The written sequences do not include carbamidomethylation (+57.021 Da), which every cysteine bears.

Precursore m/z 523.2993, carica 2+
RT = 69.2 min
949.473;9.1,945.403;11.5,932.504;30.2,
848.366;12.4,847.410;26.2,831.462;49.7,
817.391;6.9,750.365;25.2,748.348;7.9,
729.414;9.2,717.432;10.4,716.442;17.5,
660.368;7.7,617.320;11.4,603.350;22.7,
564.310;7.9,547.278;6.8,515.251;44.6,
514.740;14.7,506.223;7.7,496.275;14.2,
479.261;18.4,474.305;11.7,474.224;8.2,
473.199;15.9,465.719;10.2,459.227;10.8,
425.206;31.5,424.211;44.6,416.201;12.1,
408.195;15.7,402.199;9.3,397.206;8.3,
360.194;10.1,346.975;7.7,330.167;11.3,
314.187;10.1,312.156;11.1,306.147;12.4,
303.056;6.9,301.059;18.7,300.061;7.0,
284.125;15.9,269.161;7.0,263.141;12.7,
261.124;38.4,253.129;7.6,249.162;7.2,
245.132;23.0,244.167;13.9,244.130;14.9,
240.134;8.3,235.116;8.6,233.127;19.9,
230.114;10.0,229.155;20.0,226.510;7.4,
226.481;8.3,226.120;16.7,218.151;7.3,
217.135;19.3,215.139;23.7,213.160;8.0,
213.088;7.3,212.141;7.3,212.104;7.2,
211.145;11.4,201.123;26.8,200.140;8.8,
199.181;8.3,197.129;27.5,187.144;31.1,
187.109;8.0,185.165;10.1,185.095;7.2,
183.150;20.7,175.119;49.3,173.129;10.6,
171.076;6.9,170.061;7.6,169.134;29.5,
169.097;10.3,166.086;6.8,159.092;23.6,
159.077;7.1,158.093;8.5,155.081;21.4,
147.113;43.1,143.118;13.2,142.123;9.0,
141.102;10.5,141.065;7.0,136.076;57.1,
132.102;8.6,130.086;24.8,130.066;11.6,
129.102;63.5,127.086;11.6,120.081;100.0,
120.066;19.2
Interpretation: LTDLESLVR
Probability: 99%
Close rivals: none in contention
Chemical formula: C45H80N12O16; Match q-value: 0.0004; Measured neutral mass: 1044.584 Da; Residues whose order the peaks leave open: S6-V8
Explained peaks: y1 at 175.119; y4 at 474.305; y5 at 603.350; y6 at 716.442; y7 at 831.462; y8 at 932.504; b2 at 215.139; b3 at 330.167; y1-NH3 at 158.093; b2-H2O at 197.129; b3-H2O at 312.156; a2 at 187.144

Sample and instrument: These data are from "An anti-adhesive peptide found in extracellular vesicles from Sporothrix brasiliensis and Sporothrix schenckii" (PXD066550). Origin (species): Sporothrix sp. Protein digestion was performed with trypsin. Mass spectrometer Orbitrap Exploris 480, fragmentation HCD.